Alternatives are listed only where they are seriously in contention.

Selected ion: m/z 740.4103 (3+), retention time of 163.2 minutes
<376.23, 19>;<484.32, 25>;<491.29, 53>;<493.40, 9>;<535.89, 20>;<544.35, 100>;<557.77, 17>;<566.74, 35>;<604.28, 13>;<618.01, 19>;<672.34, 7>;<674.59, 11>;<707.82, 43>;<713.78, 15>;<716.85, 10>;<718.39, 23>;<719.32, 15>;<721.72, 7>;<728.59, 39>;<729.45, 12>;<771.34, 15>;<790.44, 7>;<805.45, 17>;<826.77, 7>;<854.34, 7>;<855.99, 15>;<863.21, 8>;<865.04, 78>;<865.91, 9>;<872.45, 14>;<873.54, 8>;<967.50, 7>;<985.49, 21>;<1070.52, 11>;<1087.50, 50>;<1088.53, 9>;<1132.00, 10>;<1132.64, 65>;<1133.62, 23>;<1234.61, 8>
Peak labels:
y1: 376.23
y2: 491.29
y3: 604.28
y4: 718.39
y5: 805.45
y8: 1087.50
y8^2: 544.35
y9: 1234.61
y9^2: 618.01
y10^2: 674.59
b4: 771.34
b5: 872.45
b6: 985.49
b6^2: 493.40
b7: 1132.64
b7^2: 566.74
b9^2: 672.34
b10^2: 707.82
b13^2: 865.04
y8-NH3: 1070.52
b5-H2O: 854.34
b6-H2O: 967.50
b7-H2O^2: 557.77
b13-H2O^2: 855.99
b5+i: 873.54
y8+i: 1088.53
b7+i: 1133.62
Top hit: [TMT6plex]-LEWLTLM[Oxidation]PNASNLDK[TMT6plex] 99%
Calculated monoisotopic mass: 2218.2073 Da
Mass error: +0.8 ppm
Matched intensity: 79%
Bond coverage: 10 of 14
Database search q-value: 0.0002
Organism: Homo sapiens

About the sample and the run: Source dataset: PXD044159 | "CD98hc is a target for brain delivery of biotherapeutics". Sample source (organism): Homo sapiens. Proteins were digested with trypsin. Which instrument and fragmentation? Orbitrap Fusion and CID. The fragment scans are low resolution (about ±0.5 m/z).